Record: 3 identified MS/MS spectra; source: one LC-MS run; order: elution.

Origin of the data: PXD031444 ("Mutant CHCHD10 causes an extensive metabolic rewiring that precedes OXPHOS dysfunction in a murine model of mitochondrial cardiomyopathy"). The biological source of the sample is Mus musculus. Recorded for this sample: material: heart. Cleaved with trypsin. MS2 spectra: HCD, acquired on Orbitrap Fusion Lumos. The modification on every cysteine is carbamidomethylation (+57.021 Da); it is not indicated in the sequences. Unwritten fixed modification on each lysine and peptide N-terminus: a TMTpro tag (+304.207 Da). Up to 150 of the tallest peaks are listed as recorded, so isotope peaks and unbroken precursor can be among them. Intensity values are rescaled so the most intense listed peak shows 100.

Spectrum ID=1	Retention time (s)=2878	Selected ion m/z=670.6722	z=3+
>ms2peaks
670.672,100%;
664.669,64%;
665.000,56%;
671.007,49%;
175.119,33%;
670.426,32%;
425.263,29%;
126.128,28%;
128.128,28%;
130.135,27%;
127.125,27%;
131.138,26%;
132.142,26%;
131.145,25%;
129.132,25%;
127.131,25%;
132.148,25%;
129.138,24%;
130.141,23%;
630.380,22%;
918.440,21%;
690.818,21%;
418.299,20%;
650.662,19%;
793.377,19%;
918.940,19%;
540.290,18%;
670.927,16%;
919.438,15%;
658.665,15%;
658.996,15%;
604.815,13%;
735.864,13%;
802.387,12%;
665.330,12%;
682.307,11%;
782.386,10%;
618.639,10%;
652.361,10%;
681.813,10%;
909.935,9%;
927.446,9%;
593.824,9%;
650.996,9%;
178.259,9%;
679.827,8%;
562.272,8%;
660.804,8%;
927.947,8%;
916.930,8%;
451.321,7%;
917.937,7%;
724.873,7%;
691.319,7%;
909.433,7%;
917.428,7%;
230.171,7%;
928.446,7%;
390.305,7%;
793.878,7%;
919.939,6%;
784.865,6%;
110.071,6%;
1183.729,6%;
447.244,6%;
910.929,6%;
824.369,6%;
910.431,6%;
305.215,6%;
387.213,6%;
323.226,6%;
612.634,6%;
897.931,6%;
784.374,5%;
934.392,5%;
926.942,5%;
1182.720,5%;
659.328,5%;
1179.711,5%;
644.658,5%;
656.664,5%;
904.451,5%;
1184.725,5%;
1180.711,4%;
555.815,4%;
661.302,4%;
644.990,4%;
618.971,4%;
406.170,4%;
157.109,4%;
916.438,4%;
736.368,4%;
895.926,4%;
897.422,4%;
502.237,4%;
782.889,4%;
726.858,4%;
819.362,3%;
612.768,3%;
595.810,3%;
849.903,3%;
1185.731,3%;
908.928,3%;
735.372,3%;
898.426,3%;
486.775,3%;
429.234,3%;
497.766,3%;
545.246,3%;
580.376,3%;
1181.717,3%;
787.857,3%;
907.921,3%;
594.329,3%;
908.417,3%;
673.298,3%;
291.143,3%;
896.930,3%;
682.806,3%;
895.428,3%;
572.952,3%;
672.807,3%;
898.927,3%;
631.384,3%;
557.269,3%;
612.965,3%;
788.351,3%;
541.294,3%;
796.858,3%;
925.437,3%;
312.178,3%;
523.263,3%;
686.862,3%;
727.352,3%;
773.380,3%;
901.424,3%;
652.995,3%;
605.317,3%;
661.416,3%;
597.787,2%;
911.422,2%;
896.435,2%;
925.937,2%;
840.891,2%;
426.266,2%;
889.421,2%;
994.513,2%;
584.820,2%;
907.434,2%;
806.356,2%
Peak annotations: y1 +R (175.119); y2 +H (312.178); y3 +I (425.263); y4 +D (540.290); y6 +FD (802.387); y11^2 (679.827); y13^2 +PD(na) (796.858); b1 +I (418.299); b3 +PD(na) (652.361); b6^2 +GER (497.766); b8^2 +VD (604.815); b10^2 +FD (735.864); b11^2 +D (793.377); b13^2 +IH (918.440); y1-H2O (157.109); y4-NH3 (523.263); y6-H2O (784.374); y13-H2O^2 (787.857); b8-H2O^2 (595.810); b10-H2O^2 (726.858); b11-NH3^2 (784.865); b13-NH3^2 (909.935); a1 (390.305); parent-H2O^3 (664.669); parent^3 (670.672); H immonium (110.071); whole tag (305.215); tag reporter (126.128); tag reporter (127.125); tag reporter (127.131); tag reporter (128.128); tag reporter (129.132); tag reporter (129.138); tag reporter (130.135); tag reporter (130.141); tag reporter (131.138); tag reporter (131.145); tag reporter (132.142); tag reporter (132.148); y3 iso1 (426.266); y4 iso1 (541.294); b8^2 iso1 (605.317); parent-H2O^3 iso1 (665.000); parent-H2O^3 iso2 (665.330); parent^3 iso1 (671.007); b10^2 iso1 (736.368); y13-H2O^2 iso1 (788.351); b11^2 iso1 (793.878); b13-NH3^2 iso1 (910.431); b13-NH3^2 iso2 (910.929); b13-NH3^2 iso3 (911.422); b13^2 iso1 (918.940); b13^2 iso2 (919.438); b13^2 iso3 (919.939)
Putative IDs:
1. IPDGERVDFDDIHR with a sodium ion in place of a proton (+21.982 Da); the site is not settled (confidence 0.90)
Organism: Mus musculus
Precursor neutral mass: 2008.995 Da

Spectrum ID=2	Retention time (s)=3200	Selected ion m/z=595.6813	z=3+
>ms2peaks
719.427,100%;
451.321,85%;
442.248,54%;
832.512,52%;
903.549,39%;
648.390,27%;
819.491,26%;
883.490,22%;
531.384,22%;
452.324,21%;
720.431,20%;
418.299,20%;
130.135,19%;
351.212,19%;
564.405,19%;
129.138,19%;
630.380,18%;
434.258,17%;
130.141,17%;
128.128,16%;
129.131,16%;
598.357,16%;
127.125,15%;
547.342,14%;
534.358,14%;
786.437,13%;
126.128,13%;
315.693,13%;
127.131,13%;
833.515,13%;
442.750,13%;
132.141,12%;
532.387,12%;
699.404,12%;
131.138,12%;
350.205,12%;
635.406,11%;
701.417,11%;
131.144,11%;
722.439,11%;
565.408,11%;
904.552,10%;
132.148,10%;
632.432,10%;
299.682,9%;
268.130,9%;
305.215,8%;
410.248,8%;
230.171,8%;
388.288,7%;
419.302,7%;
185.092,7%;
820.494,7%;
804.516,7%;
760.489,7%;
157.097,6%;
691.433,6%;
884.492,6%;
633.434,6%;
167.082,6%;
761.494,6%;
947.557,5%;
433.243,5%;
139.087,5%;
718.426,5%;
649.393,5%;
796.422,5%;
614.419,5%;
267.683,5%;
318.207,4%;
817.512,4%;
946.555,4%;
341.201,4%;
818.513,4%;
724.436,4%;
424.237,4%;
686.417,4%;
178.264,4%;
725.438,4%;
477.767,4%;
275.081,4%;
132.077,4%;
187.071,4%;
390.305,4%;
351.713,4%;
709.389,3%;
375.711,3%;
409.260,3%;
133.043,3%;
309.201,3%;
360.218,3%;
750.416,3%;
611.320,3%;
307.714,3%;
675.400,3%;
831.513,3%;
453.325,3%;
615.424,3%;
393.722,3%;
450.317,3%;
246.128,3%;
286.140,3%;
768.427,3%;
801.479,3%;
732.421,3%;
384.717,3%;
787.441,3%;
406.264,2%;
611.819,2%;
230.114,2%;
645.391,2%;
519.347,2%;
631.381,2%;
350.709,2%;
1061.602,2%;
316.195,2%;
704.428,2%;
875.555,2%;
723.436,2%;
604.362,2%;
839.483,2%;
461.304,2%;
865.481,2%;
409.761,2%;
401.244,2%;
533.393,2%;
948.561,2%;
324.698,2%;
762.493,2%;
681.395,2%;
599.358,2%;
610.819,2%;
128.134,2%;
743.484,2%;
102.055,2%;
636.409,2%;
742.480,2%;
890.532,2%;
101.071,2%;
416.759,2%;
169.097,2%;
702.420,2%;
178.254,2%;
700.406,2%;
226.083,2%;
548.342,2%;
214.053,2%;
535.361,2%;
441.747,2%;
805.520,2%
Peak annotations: y1 +K (451.321); y2 +I (564.405); y3 +C (724.436); b1 +L (418.299); b2 +I (531.384); b3 +T (632.432); b4 +Q (760.489); b5 +G (817.512); b6 +E (946.555); b3-H2O (614.419); b4-H2O (742.480); a1 (390.305); Q immonium (101.071); E immonium (102.055); C(cam) immonium (133.043); whole tag (305.215); tag reporter (126.128); tag reporter (127.125); tag reporter (127.131); tag reporter (128.128); tag reporter (128.134); tag reporter (129.131); tag reporter (129.138); tag reporter (130.135); tag reporter (130.141); tag reporter (131.138); tag reporter (131.144); tag reporter (132.141); tag reporter (132.148); b1 iso1 (419.302); y1 iso1 (452.324); y1 iso2 (453.325); b2 iso1 (532.387); b2 iso2 (533.393); y2 iso1 (565.408); b3-H2O iso1 (615.424); b3 iso1 (633.434); y3 iso1 (725.438); b4-H2O iso1 (743.484); b4 iso1 (761.494); b4 iso2 (762.493); b5 iso1 (818.513); b6 iso1 (947.557); b6 iso2 (948.561)
Putative IDs:
1. LITQGENCIK with an M+1 precursor (confidence 0.99)
Bond coverage: 9 of 9
Organism: Mus musculus
Precursor neutral mass: 1784.022 Da (M+1 peak)

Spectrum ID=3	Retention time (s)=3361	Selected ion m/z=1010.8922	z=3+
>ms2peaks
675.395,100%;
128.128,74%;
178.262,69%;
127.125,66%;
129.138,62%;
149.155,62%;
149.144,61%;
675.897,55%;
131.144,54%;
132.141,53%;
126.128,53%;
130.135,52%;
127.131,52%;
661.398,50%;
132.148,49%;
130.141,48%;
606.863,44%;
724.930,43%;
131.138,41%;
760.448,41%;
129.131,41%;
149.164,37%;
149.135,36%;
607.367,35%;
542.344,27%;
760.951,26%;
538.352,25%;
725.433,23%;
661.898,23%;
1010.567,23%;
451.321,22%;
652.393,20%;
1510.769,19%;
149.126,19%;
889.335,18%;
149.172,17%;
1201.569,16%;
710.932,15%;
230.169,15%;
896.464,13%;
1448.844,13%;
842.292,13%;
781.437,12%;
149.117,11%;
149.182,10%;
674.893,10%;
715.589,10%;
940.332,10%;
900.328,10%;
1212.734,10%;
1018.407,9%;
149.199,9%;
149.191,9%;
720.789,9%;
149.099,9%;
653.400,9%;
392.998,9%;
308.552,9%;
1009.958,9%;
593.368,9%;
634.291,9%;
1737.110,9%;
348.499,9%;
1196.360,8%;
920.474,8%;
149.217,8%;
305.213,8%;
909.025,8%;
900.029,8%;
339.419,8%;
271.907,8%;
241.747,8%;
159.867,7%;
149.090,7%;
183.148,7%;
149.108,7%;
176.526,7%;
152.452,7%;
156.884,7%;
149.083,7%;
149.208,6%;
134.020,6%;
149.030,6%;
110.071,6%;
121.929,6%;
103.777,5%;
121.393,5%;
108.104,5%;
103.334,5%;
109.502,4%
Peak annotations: y1 +K (451.321); y2 +S (538.352); y3 +N (652.393); y4 +E (781.437); y5 +D (896.464); y8 +SSM (1201.569); y11 +PLV (1510.769); b4^2 (542.344); b5 +E (1212.734); b5^2 (606.863); b6^2 +H (675.395); b7 +V (1448.844); b7^2 (724.930); b8^2 +A (760.448); H immonium (110.071); whole tag (305.213); tag reporter (126.128); tag reporter (127.125); tag reporter (127.131); tag reporter (128.128); tag reporter (129.131); tag reporter (129.138); tag reporter (130.135); tag reporter (130.141); tag reporter (131.138); tag reporter (131.144); tag reporter (132.141); tag reporter (132.148); b5^2 iso1 (607.367); y3 iso1 (653.400); b6^2 iso1 (675.897); b7^2 iso1 (725.433); b8^2 iso1 (760.951)
Putative IDs:
1. KFAQEHVAPLVSSMDENSK with an M+1 precursor (confidence 0.99)
Bond coverage: 11 of 18
Organism: Mus musculus
Precursor neutral mass: 3029.655 Da (M+1 peak)